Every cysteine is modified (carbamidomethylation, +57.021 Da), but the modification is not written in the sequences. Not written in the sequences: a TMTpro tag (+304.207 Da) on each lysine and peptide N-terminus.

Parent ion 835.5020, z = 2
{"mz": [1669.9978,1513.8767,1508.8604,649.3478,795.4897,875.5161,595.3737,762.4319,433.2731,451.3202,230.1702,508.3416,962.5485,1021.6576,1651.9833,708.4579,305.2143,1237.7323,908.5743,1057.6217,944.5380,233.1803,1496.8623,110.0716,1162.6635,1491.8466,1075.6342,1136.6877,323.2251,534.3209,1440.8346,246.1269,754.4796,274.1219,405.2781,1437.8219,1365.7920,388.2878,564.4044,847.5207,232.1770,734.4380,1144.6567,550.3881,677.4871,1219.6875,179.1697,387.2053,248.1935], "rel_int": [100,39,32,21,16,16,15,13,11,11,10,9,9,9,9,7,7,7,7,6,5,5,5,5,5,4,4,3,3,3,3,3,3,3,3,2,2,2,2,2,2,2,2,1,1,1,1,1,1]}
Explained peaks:
| m/z | ion |
|---|---|
| 451.3202 | y(1) |
| 508.3416 | y(2) |
| 595.3737 | y(3) |
| 708.4579 | y(4) |
| 795.4897 | y(5) |
| 908.5743 | y(6) |
| 1021.6576 | y(7) |
| 1136.6877 | y(8) |
| 1237.7323 | y(9) |
| 433.2731 | b(1) |
| 534.3209 | b(2) |
| 649.3478 | b(3) |
| 762.4319 | b(4) |
| 875.5161 | b(5) |
| 962.5485 | b(6) |
| 1075.6342 | b(7) |
| 1162.6635 | b(8) |
| 1219.6875 | b(9) |
| 944.5380 | b(6)-H2O |
| 1057.6217 | b(7)-H2O |
| 1144.6567 | b(8)-H2O |
| 405.2781 | a(1) |
| 734.4380 | a(4) |
| 847.5207 | a(5) |
| 1669.9978 | precursor |
| 305.2143 | whole tag |
What it could be: {"QTDLLSLSGK": 0.99}
Mods: only the fixed ones; Monoisotopic mass: 1668.9907 Da; Mass error: -0.8 ppm; Matched intensity: 68%; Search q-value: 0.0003; Protein: Isoleucine--tRNA ligase, cytoplasmic (IARS, A0A9F3QTX6); Protein positions: 1010-1019; Neutral mass: 1668.989 Da

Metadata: Sampled organism(s): Python bivittatus. Conditions of this sample: material: heart ventricle tissue; mixed: pooled feeding timepoints (TMT multiplex). Enzyme used for proteolysis: trypsin. Spectra from Q Exactive HF-X. The peak lists were processed by MaxQuant, which moves fragments of known charge to their 1+ m/z.